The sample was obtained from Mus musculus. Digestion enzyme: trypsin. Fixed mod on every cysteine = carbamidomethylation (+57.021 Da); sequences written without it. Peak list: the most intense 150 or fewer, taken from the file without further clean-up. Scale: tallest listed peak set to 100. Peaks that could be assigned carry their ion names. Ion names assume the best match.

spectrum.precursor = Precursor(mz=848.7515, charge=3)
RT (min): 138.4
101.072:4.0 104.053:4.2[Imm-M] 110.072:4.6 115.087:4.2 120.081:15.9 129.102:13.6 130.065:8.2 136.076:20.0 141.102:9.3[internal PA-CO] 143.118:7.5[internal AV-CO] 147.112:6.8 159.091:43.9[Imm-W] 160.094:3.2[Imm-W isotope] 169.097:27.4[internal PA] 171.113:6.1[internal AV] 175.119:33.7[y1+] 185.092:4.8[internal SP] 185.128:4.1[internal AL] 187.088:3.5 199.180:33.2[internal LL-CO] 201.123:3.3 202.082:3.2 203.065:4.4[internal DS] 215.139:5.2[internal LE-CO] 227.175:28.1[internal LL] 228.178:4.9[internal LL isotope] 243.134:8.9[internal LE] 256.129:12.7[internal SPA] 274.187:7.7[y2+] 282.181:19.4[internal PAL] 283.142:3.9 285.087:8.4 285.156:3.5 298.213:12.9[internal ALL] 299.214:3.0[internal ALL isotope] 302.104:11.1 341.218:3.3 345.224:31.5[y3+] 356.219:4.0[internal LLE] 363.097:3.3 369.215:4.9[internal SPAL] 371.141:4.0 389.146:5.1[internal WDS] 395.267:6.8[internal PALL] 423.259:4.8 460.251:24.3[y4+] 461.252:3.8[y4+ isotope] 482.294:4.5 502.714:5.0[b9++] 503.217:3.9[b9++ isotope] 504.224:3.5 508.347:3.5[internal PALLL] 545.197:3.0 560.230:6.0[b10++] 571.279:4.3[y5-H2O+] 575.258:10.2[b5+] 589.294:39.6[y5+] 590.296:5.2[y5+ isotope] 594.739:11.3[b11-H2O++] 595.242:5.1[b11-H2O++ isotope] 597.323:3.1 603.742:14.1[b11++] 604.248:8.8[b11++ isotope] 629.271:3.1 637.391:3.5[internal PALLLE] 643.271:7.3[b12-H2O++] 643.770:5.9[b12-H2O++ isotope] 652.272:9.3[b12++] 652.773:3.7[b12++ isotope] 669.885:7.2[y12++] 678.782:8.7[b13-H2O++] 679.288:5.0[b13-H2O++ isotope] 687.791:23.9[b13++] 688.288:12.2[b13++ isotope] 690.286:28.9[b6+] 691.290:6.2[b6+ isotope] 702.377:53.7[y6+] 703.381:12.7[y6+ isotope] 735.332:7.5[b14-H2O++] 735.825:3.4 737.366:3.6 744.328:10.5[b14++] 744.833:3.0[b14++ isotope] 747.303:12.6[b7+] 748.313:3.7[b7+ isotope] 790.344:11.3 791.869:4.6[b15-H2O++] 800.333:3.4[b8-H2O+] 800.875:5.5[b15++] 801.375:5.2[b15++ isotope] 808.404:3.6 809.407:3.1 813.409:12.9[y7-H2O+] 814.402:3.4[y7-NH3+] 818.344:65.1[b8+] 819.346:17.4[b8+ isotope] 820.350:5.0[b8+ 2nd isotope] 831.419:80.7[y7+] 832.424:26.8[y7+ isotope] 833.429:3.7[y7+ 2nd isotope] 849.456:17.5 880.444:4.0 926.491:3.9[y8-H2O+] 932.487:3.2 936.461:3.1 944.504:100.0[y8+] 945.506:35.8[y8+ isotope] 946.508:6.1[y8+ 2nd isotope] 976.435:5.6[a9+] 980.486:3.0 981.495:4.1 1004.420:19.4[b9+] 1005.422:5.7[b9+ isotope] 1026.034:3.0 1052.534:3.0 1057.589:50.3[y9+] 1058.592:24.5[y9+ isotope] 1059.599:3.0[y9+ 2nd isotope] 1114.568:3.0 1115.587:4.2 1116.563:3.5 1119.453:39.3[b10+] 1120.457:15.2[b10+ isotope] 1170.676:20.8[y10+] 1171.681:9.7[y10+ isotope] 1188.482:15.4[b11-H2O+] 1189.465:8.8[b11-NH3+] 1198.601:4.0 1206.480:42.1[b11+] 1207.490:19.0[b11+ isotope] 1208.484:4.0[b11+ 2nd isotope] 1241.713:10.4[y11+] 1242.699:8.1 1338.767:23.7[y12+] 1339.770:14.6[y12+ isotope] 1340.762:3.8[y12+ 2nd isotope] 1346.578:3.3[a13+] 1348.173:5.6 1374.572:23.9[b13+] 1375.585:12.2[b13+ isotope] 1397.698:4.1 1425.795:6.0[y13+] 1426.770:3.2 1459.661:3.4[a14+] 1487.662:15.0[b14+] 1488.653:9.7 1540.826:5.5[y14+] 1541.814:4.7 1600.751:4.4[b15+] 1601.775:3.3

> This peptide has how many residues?
Residue count: 23.

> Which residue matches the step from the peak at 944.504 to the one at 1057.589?
The gap is 113.085, which matches leucine or isoleucine (L/I), residue mass 113.084.

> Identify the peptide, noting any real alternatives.
RDTMADGAWDSPALLLELEDAVR (0.99)

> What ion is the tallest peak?
Ion y8+ is the peak at m/z 944.504: the last 8 residues (LELEDAVR), charge 1+.

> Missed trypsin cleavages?
Missed after R1; count 1.